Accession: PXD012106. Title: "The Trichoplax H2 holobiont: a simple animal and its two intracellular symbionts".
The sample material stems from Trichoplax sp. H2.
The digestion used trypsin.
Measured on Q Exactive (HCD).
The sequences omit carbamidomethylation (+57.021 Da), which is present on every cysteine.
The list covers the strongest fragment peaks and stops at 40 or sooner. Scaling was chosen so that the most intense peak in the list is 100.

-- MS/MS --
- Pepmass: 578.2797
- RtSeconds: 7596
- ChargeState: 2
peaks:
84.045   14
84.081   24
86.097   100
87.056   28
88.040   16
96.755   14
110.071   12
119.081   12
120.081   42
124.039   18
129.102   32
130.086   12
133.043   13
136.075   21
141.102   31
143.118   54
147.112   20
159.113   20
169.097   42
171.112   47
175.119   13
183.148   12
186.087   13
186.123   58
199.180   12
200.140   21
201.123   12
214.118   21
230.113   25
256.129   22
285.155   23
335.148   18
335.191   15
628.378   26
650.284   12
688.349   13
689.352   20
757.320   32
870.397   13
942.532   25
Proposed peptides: {"VANLCDFTSK via the M+1 peak": "75%", "TQYLSLDCR": "20%"}
Peaks accounted for for the first candidate: immonium L/I = 86.097, a2 = 143.118, b2 = 171.112, immonium F = 120.081, y6 = 757.320, y1-18 = 129.102, immonium N = 87.056, immonium K-17 = 84.081, b3 = 285.155, y1 = 147.112, immonium D = 88.040, y3 = 335.191, immonium C(cam) = 133.043, y7 = 870.397, y1-17 = 130.086